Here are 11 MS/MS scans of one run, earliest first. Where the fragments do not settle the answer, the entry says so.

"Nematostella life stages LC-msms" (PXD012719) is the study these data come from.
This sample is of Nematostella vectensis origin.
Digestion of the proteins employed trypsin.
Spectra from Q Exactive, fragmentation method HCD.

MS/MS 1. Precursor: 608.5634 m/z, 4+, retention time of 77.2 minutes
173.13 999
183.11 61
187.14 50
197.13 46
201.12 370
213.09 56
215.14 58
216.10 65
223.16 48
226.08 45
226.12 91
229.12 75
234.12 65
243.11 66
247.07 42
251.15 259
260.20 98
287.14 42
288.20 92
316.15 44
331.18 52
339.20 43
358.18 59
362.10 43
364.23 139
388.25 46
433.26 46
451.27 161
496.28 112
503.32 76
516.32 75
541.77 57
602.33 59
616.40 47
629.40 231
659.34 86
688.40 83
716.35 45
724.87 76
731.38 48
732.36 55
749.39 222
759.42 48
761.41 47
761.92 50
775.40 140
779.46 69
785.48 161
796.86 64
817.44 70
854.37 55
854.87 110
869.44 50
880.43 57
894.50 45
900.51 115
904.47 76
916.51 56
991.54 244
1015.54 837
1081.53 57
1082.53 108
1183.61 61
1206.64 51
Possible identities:
#1 LHISPSNMTNQNTPDYLDKIK at M+2, probability 0.99
Formula: C105H169N29O35S
Bonds covered: 13 of 20
Precursor neutral mass: 2430.224 Da (M+2 peak)
Peak labels: 260.20 (y2 +IK), 503.32 (y4 +DK), 616.40 (y5 +L), 779.46 (y6 +Y), 894.50 (y7 +D), 991.54 (y8 +P), 496.28 (y8^2+), 1206.64 (y10 +NT), 724.87 (y12^2+ +NQ), 775.40 (y13^2+ +T), 251.15 (b2 +LH), 364.23 (b3 +I), 451.27 (b4 +S), 749.39 (b7 +PSN), 880.43 (b8 +M), 659.34 (y11-NH3^2+), 716.35 (y12-NH3^2+), 1081.53 (y19-NH3^2+), 433.26 (b4-H2O), 731.38 (b7-H2O), 732.36 (b7-NH3), 223.16 (a2)

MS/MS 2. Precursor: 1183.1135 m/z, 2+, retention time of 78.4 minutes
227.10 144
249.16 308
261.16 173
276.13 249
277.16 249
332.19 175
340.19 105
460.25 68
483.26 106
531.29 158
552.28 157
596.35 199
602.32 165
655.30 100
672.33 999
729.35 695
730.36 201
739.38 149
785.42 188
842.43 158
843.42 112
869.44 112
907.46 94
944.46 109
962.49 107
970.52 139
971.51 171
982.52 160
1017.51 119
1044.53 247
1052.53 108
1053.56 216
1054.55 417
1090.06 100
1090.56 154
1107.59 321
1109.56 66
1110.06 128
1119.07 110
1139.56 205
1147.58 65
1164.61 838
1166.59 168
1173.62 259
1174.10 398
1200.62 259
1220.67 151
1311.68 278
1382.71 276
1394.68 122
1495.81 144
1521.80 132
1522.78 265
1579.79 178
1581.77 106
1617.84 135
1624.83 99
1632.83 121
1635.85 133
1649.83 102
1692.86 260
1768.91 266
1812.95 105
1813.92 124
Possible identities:
#1 GKAPEIGSEIAFPSLQHAAQANK at M+1, probability 0.99
Formula: C104H166N30O33
Bonds covered: 16 of 22
Precursor neutral mass: 2364.212 Da (M+1 peak)
Peak labels: 261.16 (y2 +NK), 332.19 (y3 +A), 460.25 (y4 +Q), 531.29 (y5 +A), 602.32 (y6 +A), 739.38 (y7 +H), 1164.61 (y11), 1311.68 (y12 +F), 1382.71 (y13 +A), 1495.81 (y14 +I), 1624.83 (y15 +E), 1768.91 (y17 +GS), 1054.55 (y20^2+ +PEI), 1090.06 (y21^2+ +A), 483.26 (b5), 596.35 (b6 +I), 869.44 (b9 +GSE), 982.52 (b10 +I), 1053.56 (b11 +A), 1200.62 (b12 +F), 1052.53 (b21^2+), 1109.56 (b22^2+ +N), 1147.58 (y11-NH3), 1173.62 (prec-H2O^2+), 1174.10 (prec-NH3^2+), 227.10 (int PE), 340.19 (int PEI), 1090.56 (y21^2+ M+1), 1110.06 (b22^2+ M+1)

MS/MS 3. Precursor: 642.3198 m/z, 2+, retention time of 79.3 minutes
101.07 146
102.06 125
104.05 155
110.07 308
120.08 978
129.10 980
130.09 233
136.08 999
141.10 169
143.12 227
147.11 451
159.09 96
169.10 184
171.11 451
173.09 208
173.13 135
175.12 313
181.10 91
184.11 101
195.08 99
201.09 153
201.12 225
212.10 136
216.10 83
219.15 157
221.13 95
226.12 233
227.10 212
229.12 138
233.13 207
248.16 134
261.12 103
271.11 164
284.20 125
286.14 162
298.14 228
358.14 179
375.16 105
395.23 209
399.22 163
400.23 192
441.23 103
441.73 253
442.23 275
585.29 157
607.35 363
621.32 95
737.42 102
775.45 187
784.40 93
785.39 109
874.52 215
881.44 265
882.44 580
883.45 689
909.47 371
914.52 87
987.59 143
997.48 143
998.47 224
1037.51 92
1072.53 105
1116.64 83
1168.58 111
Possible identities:
#1 NPYGN(deam)GTAIFTK, probability 0.95
Formula: C58H86N14O19
Bonds covered: 7 of 11
Precursor neutral mass: 1282.625 Da
Peak labels: 147.11 (y1 +K), 248.16 (y2 +T), 395.23 (y3 +F), 737.42 (y7), 909.47 (y9 +GN(deam)), 1072.53 (y10 +Y), 585.29 (y11^2+ +P), 212.10 (b2 +NP), 375.16 (b3 +Y), 129.10 (y1-H2O), 130.09 (y1-NH3), 195.08 (b2-NH3), 358.14 (b3-NH3), 184.11 (a2), 120.08 (immonium F), 136.08 (immonium Y)

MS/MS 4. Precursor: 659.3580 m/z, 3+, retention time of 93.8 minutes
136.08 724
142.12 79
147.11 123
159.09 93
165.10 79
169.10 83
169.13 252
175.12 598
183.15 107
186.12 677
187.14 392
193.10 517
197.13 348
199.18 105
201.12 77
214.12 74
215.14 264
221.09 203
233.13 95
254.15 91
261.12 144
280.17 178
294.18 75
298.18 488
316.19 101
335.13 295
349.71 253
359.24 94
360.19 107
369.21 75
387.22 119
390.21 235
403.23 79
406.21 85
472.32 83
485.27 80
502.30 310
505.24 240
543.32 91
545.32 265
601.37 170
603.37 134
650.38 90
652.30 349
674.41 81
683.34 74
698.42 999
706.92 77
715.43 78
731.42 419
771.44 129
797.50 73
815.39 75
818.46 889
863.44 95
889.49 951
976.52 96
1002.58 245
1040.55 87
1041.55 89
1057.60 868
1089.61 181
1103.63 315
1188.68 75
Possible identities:
#1 GYNVEGIGKPYVPVVLDR at M+1, probability 0.98
Formula: C91H143N23O26
Bonds covered: 10 of 17
Precursor neutral mass: 1975.052 Da (M+1 peak)
Peak labels: 175.12 (y1 +R), 403.23 (y3 +LD), 502.30 (y4 +V), 601.37 (y5 +V), 698.42 (y6 +P), 349.71 (y6^2+), 1057.60 (y9 +PYV), 706.92 (y13^2+), 771.44 (y14^2+ +E), 221.09 (b2 +GY), 335.13 (b3 +N), 485.27 (y4-NH3), 193.10 (a2), 360.19 (int PYV), 136.08 (immonium Y)

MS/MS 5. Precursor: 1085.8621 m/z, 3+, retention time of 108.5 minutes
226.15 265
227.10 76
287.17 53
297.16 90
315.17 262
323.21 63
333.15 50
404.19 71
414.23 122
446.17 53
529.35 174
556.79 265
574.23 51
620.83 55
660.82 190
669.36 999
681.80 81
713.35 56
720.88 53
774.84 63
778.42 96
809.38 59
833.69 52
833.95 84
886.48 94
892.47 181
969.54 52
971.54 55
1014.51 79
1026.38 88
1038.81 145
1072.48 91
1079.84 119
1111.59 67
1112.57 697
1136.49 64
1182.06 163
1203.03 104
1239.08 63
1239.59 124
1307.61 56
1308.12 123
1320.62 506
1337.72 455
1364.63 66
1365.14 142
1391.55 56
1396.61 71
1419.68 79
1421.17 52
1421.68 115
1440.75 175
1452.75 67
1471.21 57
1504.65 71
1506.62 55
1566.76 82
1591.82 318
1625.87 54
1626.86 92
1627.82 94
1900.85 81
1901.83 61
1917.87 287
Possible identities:
#1 NSIVLNHNPFMC(cam)FIDDPKPEQNDQLIR at M+1, probability 0.90
Formula: C142H220N40O44S2
Bonds covered: 12 of 26
Precursor neutral mass: 3254.564 Da (M+1 peak)
Peak labels: 529.35 (y4), 886.48 (y7 +QND), 1112.57 (y9 +PE), 556.79 (y9^2+), 620.83 (y10^2+ +K), 1337.72 (y11 +P), 669.36 (y11^2+), 1452.75 (y12 +D), 1182.06 (y19^2+), 1239.08 (y20^2+ +N), 1307.61 (y21^2+ +H), 1364.63 (y22^2+ +N), 1421.17 (y23^2+ +L), 315.17 (b3 +NSI), 414.23 (b4 +V), 778.42 (b7 +LNH), 892.47 (b8 +N), 1917.87 (b16), 297.16 (b3-H2O), 1900.85 (b16-NH3), 287.17 (a3), 226.15 (int PK), 227.10 (int PE), 323.21 (int PKP), 1239.59 (y20^2+ M+1), 1308.12 (y21^2+ M+1), 1365.14 (y22^2+ M+1), 1421.68 (y23^2+ M+1)

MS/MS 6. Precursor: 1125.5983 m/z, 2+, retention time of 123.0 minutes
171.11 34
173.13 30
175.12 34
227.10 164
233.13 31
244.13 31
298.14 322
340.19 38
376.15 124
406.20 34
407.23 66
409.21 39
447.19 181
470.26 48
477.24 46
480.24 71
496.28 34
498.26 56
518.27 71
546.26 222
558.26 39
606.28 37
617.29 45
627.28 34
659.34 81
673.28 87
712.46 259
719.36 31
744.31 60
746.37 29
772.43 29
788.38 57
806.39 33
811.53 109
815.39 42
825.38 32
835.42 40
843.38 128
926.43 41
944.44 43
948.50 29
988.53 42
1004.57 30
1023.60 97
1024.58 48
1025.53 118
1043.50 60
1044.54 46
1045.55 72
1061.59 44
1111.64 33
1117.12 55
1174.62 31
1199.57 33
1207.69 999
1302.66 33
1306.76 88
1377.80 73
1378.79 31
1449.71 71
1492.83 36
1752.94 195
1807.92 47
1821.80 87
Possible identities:
#1 SLPEAPYDAVPSPDVPIEILK, probability 0.90
Formula: C104H164N22O33
Bonds covered: 9 of 20
Precursor neutral mass: 2249.182 Da
Peak labels: 712.46 (y6), 811.53 (y7 +V), 1023.60 (y9 +PD), 1207.69 (y11 +PS), 1306.76 (y12 +V), 1377.80 (y13 +A), 1492.83 (y14 +D), 1752.94 (y16 +PY), 1025.53 (y19^2+ +PEA), 498.26 (b5), 944.44 (b9), 1043.50 (b10 +V), 409.21 (b4-H2O), 480.24 (b5-H2O), 926.43 (b9-H2O), 173.13 (a2), 470.26 (a5), 171.11 (int AV), 227.10 (int PE), 298.14 (int PEA), 340.19 (int LPE), 376.15 (int PYD), 447.19 (int APYD), 546.26 (int PYDAV), 673.28 (int PEAPYD)

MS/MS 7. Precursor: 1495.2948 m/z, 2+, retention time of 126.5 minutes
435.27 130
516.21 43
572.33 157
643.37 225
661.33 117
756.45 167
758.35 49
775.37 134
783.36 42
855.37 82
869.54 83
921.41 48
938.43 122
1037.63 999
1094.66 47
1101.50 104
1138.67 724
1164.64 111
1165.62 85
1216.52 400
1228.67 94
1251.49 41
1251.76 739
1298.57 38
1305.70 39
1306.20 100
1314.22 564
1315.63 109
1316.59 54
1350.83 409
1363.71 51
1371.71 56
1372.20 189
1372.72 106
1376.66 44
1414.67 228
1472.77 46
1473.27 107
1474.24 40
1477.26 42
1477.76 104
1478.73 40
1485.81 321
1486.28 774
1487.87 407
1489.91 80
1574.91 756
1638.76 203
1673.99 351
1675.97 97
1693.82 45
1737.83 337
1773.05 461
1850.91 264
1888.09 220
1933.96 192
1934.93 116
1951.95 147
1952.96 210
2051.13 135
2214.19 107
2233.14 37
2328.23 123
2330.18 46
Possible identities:
#1 VFDGNKNYYDVVSHVITPAIIAHFIR at M+1, probability 0.99
Formula: C140H210N36O37
Bonds covered: 20 of 25
Precursor neutral mass: 2988.575 Da (M+1 peak)
Peak labels: 435.27 (y3 +FIR), 572.33 (y4 +H), 643.37 (y5 +A), 756.45 (y6 +I), 869.54 (y7 +I), 1037.63 (y9 +PA), 1138.67 (y10 +T), 1251.76 (y11 +I), 1350.83 (y12 +V), 1487.87 (y13 +H), 1574.91 (y14 +S), 1673.99 (y15 +V), 1773.05 (y16 +V), 1888.09 (y17 +D), 2051.13 (y18 +Y), 2214.19 (y19 +Y), 2328.23 (y20 +N), 1164.64 (y20^2+), 1228.67 (y21^2+ +K), 1314.22 (y23^2+ +GN), 1371.71 (y24^2+ +D), 661.33 (b6), 775.37 (b7 +N), 938.43 (b8 +Y), 1101.50 (b9 +Y), 1216.52 (b10 +D), 1414.67 (b12 +VV), 1638.76 (b14 +SH), 1737.83 (b15 +V), 1850.91 (b16 +I), 1951.95 (b17 +T), 2233.14 (b20 +PAI), 1305.70 (y23-NH3^2+), 516.21 (b5-NH3), 758.35 (b7-NH3), 921.41 (b8-NH3), 1298.57 (b11-NH3), 1933.96 (b17-H2O), 1934.93 (b17-NH3), 1486.28 (prec-NH3^2+), 1306.20 (y23-NH3^2+ M+1), 1372.20 (y24^2+ M+1), 1952.96 (b17 M+1)

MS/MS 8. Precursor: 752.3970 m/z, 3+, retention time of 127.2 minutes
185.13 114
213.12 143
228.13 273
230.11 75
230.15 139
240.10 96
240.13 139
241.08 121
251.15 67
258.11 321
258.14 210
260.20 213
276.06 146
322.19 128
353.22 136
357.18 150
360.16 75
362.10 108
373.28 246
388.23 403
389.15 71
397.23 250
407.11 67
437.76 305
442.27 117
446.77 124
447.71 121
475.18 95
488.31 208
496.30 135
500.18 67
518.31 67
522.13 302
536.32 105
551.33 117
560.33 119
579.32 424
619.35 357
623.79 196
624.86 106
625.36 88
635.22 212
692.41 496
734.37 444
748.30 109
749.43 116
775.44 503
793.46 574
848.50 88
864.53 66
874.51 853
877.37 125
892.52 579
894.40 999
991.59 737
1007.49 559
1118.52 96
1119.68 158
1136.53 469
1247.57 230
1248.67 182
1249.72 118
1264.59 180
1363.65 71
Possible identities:
#1 (cam)-VTLAHLTVVQELC(cam)DMDLLK, probability 0.65
Precursor neutral mass: 2254.169 Da
Peak labels: 260.20 (y2 +LK), 373.28 (y3 +L), 488.31 (y4 +D), 619.35 (y5 +M), 734.37 (y6 +D), 894.40 (y7 +C(cam)), 447.71 (y7^2+), 1007.49 (y8 +L), 1136.53 (y9 +E), 1264.59 (y10 +Q), 1363.65 (y11 +V), 258.14 (b2 +(cam)-VT), 442.27 (b4 +LA), 579.32 (b5 +H), 692.41 (b6 +L), 793.46 (b7 +T), 397.23 (b7^2+), 892.52 (b8 +V), 446.77 (b8^2+), 991.59 (b9 +V), 496.30 (b9^2+), 560.33 (b10^2+ +Q), 877.37 (y7-NH3), 1118.52 (y9-H2O), 1247.57 (y10-NH3), 623.79 (y10-H2O^2+), 240.13 (b2-H2O), 353.22 (b3-H2O), 775.44 (b7-H2O), 388.23 (b7-H2O^2+), 874.51 (b8-H2O), 437.76 (b8-H2O^2+), 230.15 (a2), 551.33 (a5), 864.53 (a8), 185.13 (int LA), 228.13 (int VQ), 230.11 (int QE-CO), 240.10 (int QE-H2O), 251.15 (int HL), 258.11 (int QE), 276.06 (int C(cam)D), 322.19 (int LAH), 357.18 (int VQE), 360.16 (int MDL), 362.10 (int DMD), 389.15 (int LC(cam)D), 407.11 (int C(cam)DM), 475.18 (int DMDL), 522.13 (int C(cam)DMD)

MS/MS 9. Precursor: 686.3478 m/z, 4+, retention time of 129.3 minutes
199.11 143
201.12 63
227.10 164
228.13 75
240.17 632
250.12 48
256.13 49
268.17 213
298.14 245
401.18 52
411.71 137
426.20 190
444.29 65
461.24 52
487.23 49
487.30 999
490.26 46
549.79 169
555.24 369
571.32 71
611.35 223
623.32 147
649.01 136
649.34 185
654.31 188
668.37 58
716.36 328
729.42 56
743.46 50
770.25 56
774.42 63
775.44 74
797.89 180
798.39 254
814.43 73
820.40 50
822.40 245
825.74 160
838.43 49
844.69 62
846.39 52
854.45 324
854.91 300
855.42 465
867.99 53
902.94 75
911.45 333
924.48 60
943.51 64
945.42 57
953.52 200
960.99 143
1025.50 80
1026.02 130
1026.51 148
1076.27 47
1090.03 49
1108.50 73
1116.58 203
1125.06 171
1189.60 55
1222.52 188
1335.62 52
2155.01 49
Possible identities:
#1 (cam)-PIPEAQEVLNYWFGGPERDPSKR, probability 0.40
Precursor neutral mass: 2741.362 Da
Peak labels: 487.30 (y4), 549.79 (y10^2+), 623.32 (y11^2+ +F), 716.36 (y12^2+ +W), 797.89 (y13^2+ +Y), 854.91 (y14^2+ +N), 911.45 (y15^2+ +L), 960.99 (y16^2+ +V), 1025.50 (y17^2+ +E), 1125.06 (y19^2+ +AQ), 1189.60 (y20^2+ +E), 825.74 (y21^3+ +P), 268.17 (b2 +(cam)-PI), 822.40 (b7), 846.39 (y14-NH3^2+), 902.94 (y15-NH3^2+), 240.17 (a2), 199.11 (int PE-CO), 227.10 (int PE), 228.13 (int LN), 298.14 (int PEA), 426.20 (int PEAQ), 490.26 (int VLNY), 555.24 (int PEAQE), 654.31 (int PEAQEV), 798.39 (y13^2+ M+1), 855.42 (y14^2+ M+1)

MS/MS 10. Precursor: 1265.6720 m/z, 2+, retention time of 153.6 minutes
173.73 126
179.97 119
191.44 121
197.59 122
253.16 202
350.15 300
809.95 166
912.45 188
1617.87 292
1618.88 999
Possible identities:
#1 YWIYWVPAQYVDAIKDTVLGK at M+2, probability 0.50
#2 YWIYWVPAQ(deam)YVDAIKDTVLGK at M+1, probability 0.05
Precursor neutral mass: 2529.329 Da (M+2 peak)
Peak labels, taking the likeliest candidate: 1617.87 (y15), 350.15 (b2 +YW), 1618.88 (y15 M+1)

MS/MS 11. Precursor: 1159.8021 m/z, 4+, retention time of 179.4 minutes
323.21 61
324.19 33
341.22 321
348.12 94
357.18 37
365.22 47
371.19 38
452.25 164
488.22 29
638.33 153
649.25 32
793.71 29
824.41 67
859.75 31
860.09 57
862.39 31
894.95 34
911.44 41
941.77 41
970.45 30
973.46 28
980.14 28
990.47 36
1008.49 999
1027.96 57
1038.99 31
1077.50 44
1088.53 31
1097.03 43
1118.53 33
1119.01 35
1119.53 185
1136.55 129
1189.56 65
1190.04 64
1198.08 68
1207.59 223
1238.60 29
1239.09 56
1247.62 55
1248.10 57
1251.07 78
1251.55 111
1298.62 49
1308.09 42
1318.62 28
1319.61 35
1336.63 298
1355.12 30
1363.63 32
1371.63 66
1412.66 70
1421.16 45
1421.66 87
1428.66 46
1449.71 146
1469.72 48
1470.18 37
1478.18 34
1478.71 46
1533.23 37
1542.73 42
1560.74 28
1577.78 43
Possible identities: not identified
Precursor neutral mass: 4635.179 Da